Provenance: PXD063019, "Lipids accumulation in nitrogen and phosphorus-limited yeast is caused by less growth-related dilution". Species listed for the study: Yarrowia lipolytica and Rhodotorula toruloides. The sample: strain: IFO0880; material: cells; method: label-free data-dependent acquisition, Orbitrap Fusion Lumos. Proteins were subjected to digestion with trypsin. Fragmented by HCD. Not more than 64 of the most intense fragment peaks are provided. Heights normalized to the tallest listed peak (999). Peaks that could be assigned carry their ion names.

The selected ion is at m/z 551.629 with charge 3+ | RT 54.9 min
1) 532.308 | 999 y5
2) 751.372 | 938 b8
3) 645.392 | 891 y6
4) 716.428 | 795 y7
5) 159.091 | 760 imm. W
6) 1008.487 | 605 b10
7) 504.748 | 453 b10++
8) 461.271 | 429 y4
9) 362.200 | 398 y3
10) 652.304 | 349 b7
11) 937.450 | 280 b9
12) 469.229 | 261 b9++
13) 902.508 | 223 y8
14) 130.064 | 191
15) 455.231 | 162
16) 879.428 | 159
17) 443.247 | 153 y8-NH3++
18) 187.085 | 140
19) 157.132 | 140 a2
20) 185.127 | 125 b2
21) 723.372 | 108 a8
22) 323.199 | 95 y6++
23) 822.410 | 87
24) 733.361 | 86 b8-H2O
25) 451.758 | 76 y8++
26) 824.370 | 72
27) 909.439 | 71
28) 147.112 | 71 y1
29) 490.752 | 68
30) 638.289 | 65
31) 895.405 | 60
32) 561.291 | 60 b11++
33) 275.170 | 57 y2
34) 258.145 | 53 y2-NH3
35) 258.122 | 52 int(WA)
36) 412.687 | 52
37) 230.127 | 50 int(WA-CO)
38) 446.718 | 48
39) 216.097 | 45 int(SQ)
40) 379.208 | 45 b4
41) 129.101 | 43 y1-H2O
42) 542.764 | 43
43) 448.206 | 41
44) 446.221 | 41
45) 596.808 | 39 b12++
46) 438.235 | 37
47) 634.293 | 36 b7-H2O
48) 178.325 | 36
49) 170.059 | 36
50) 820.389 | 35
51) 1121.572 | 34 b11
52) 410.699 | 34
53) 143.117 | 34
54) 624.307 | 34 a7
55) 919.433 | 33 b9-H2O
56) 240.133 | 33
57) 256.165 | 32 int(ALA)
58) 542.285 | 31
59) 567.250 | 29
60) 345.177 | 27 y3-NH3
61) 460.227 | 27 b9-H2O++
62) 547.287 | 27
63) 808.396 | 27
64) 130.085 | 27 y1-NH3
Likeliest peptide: LAGHSGEVWALAVSQK
Match probability: 99%
Molecular formula: C74H117N21O22
Theoretical neutral mass: 1651.8682 Da
Intensity explained: 84%
Bond coverage: 11 of 15
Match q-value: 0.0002
Precursor neutral mass: 1651.865 Da
Order not fixed by the main ion series: L1-A2, G3-H4, S5-E7